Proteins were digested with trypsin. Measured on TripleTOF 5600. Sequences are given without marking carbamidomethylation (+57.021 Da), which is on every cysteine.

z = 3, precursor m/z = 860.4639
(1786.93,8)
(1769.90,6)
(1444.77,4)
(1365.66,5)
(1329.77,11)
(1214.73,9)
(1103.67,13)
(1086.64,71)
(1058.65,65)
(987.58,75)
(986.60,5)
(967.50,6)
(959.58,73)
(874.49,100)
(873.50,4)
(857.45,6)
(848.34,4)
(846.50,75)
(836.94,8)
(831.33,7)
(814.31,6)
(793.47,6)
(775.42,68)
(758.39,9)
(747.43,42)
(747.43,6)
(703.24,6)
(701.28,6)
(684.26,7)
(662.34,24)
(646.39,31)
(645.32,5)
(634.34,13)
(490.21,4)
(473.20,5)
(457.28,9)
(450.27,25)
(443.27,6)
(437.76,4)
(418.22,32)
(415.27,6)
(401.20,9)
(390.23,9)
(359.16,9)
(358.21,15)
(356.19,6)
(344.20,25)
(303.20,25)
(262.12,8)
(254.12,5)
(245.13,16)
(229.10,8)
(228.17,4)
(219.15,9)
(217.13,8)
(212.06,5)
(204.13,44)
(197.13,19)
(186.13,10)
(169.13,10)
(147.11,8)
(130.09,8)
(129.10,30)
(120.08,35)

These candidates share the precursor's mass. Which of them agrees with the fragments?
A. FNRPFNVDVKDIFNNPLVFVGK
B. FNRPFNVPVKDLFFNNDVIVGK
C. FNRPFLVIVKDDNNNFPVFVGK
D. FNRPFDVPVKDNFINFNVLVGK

FNRPFLVIVKDDNNNFPVFVGK, candidate C.

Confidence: 0.99
Fragment assignments: 120.08: F immonium, 129.10: y(1)-18, 130.09: y(1)-17, 147.11: y(1), 169.13: PV-28 internal, 186.13: y(2)-18, 197.13: PV internal, 204.13: y(2), 217.13: PF-28 internal, 228.17: VK internal, 229.10: NN internal, 245.13: PF internal, 262.12: b(2), 303.20: y(3), 344.20: FPV internal, 358.21: PFL internal, 390.23: a(3), 401.20: b(3)-17, 418.22: b(3), 437.76: b(7)^2+, 443.27: PVFV internal, 450.27: y(4), 457.28: PFLV internal, 490.21: NNNF internal, 634.34: a(5), 645.32: b(5)-17, 646.39: y(6), 662.34: b(5), 747.43: a(6), 758.39: b(6)-17, 775.42: b(6), 793.47: y(7), 836.94: b(14)^2+, 846.50: a(7), 857.45: b(7)-17, 874.49: b(7), 959.58: a(8), 967.50: b(16)^2+, 987.58: b(8), 1058.65: a(9), 1086.64: b(9), 1214.73: b(10), 1329.77: b(11), 1365.66: y(12), 1769.90: b(15)-17, 1786.93: b(15)